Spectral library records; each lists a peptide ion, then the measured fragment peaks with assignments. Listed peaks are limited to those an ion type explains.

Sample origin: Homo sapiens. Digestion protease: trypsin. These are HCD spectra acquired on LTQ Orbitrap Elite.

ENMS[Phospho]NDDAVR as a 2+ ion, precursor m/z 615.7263
102.055	408	a1
104.053	488	imm M
175.119	544	y1
216.097	173	a2
226.082	442	b2-H2O
227.066	100	b2-NH3
244.093	479	b2
274.187	165	y2
345.224	375	y3
445.195	320	y8-H3PO4^2
460.251	354	y4
502.217	155	y9-H3PO4^2
575.279	468	y5
689.320	409	y6
758.342	898	y7-H3PO4
856.321	299	y7
889.382	999	y8-H3PO4
Match probability: 0.99